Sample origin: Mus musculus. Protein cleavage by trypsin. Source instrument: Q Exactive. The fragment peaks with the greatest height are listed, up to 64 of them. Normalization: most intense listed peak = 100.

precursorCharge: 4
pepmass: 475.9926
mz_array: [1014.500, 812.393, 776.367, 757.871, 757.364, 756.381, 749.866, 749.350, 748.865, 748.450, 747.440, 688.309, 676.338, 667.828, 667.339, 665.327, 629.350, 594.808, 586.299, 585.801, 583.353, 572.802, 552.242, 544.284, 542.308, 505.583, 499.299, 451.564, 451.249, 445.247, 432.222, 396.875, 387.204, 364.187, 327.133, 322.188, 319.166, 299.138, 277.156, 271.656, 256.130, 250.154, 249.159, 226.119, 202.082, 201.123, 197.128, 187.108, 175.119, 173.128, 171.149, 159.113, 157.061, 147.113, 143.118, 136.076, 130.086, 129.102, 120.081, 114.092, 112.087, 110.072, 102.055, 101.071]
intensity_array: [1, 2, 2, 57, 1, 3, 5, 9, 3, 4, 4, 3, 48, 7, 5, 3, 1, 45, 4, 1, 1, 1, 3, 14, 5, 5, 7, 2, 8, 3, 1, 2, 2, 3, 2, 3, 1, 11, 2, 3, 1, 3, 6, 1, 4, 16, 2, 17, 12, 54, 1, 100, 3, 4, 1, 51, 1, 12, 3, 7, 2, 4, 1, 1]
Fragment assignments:
mz,ion
175.119,y_1
432.222,y_3
387.204,y_6 2+
451.249,y_7 2+
544.284,y_9 2+
594.808,y_10 2+
396.875,y_10 3+
676.338,y_11 2+
757.871,y_12 2+
505.583,y_12 3+
187.108,b_2
756.381,y_6-NH3
585.801,y_10-H2O 2+
586.299,y_10-NH3 2+
667.339,y_11-H2O 2+
667.828,y_11-NH3 2+
748.865,y_12-H2O 2+
749.350,y_12-NH3 2+
256.130,b_3-H2O
159.113,a_2
173.128,internal SL-CO
201.123,internal SL
249.159,internal LY-CO
277.156,internal LY
299.138,internal YY-CO
327.133,internal YY
364.187,internal SLY
101.071,imm(Q)
102.055,imm(E)
112.087,imm(R-NH3)
136.076,imm(Y)
Sequence: SVSLYYTGEKGQRQER, 99%
Molecular formula: C81H129N25O28; Bonds covered: 9 of 15; Organism: Mus musculus; Observed mass: 1899.941 Da